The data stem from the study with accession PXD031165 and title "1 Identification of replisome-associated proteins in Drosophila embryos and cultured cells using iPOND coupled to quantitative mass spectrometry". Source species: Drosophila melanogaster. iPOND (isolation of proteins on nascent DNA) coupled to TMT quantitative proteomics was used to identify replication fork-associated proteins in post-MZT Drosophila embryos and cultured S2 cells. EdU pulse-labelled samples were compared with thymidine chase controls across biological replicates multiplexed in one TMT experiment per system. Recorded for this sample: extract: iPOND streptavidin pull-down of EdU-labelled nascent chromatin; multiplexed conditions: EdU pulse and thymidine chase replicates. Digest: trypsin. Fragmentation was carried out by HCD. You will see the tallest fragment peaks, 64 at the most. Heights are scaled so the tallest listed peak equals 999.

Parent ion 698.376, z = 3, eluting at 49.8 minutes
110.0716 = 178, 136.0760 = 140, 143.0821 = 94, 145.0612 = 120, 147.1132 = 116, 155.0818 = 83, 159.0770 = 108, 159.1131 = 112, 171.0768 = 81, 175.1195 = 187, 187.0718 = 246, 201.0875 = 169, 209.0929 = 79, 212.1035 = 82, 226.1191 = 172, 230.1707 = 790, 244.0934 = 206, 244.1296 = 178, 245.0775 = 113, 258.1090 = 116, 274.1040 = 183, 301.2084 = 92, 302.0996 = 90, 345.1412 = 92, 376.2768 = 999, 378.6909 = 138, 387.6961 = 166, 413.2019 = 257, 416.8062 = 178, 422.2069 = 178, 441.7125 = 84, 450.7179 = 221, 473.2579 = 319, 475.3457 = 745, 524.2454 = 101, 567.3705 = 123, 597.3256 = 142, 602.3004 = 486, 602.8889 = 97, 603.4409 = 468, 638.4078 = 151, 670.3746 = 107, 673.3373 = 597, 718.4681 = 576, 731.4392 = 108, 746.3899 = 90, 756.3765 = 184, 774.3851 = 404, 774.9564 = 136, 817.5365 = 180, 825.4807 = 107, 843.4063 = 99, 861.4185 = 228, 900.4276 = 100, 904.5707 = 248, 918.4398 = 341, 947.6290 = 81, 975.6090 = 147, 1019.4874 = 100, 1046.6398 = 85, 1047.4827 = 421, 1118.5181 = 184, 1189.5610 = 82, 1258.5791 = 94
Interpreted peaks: {"376.2768": "y(1) +K(+229.16)", "475.3457": "y(2) +V", "416.8062": "y(3)++ +K(+229.16)", "947.6290": "y(4) +D", "567.3705": "y(6)++ +SV", "602.8889": "y(7)++ +A", "638.4078": "y(8)++ +A", "731.4392": "y(10)++ +GE", "774.9564": "y(11)++ +S", "825.4807": "y(12)++ +T", "244.0934": "b(3) +AGD", "258.1090": "int(GEA)", "274.1040": "int(SGE)", "302.0996": "int(GDE)", "345.1412": "int(SGEA)", "230.1707": "intact tag"}
Best hit: AGDEATSGEAASVDK(+229.16)VK(+229.16)
Probability: 0.99
Modifications: a TMT 6/10/11-plex tag on K15 and a TMT 6/10/11-plex tag on K17
Calculated monoisotopic mass: 2092.1054 Da
Share of listed intensity explained: 31%
Backbone bonds with an ion: 11 of 16
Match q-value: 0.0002
Observed mass: 2092.106 Da